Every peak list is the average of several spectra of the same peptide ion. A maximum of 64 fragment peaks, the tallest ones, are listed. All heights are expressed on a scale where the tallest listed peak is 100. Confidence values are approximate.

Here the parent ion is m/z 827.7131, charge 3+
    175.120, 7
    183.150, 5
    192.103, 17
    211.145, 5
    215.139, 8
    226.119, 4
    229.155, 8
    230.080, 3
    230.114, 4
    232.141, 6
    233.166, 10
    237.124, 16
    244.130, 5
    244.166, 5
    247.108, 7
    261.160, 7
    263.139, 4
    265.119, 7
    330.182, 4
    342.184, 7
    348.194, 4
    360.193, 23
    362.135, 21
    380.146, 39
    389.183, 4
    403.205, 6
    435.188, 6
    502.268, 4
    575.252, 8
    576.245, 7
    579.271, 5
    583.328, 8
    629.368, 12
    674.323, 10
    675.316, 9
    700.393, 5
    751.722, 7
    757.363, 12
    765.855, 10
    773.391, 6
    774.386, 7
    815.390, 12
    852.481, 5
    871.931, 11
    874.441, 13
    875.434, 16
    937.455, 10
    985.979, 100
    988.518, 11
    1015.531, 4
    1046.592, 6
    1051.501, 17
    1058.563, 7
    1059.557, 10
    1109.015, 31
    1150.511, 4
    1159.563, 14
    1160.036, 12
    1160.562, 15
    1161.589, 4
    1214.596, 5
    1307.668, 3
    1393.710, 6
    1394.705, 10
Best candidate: YTDMPMLVMLEERDGYYAAGR [very strong, 99%]
Chemical formula: C108H165N27O34S3; Calculated monoisotopic mass: 2480.1174 Da; Backbone bonds with an ion: 11 of 20; Taxon: Escherichia coli; Order not shown by the fragments: Y1-T2, M9-E11, E12-D14, G15-A19
Marked peaks: 175.12 (y1) | 232.14 (y2) | 237.12 (a2) | 247.11 (b2-H2O) | 265.12 (b2) | 342.18 (internal PML) | 362.14 (b3-H2O) | 380.15 (b3) | 579.27 (y10++) | 757.36 (y7) | 765.86 (y13++) | 815.39 (y14++) | 871.93 (y15++) | 937.46 (y16++) | 985.98 (y17++) | 1051.50 (y18++) | 1109.02 (y19++)

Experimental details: The origin of the sample is Escherichia coli. Acquired with HCD fragmentation.